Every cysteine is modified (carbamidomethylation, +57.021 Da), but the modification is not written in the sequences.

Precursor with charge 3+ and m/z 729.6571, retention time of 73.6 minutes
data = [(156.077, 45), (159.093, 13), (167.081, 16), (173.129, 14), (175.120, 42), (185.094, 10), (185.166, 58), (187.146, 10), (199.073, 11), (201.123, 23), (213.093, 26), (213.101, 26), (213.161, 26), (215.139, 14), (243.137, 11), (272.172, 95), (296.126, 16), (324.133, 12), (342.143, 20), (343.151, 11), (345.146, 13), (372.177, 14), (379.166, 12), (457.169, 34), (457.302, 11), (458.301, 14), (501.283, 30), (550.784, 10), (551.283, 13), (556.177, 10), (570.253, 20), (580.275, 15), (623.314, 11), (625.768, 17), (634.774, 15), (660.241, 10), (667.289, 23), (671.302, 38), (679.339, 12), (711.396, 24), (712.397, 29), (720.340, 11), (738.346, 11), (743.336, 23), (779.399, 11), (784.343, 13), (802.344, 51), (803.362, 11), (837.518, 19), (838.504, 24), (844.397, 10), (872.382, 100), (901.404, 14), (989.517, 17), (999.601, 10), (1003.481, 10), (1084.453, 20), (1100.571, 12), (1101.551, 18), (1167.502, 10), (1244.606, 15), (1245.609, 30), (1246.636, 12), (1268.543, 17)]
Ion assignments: 156.077 = y1, 213.101 = y2, 342.143 = y3, 457.169 = y4, 570.253 = y5, 671.302 = y6, 802.344 = y7, 901.404 = y8, 213.161 = b2, 580.275 = b5, 743.336 = b6, 372.177 = b6^2+, 872.382 = b7, 1084.453 = b9, 324.133 = y3-18, 1167.502 = b10-18, 1268.543 = b11-18, 634.774 = b11-18^2+, 185.166 = a2, 173.129 = internal-TV-28, 187.146 = internal-TI-28, 201.123 = internal-TV, 215.139 = internal-TI
Rank 1: VIDHDYEPDTTVMTIDEGH
Conf.: very strong
Mods: none
Calculated monoisotopic mass: 2185.9474 Da
Explained intensity: 46%
Bonds covered: 13 of 18
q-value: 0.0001
Species: Bombyx mori

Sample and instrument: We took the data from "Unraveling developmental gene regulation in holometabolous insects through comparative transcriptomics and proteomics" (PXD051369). The sample comes from Bombyx mori. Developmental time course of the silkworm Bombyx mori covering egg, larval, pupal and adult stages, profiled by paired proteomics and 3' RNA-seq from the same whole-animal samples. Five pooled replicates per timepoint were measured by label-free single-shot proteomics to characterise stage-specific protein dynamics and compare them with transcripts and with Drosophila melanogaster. Sample details: material: whole animal; time: pupa, day 3 post-pupation; stage: pupa. The peptides come from proteins digested with trypsin. Mass spectrometer Orbitrap Exploris 480, fragmentation HCD.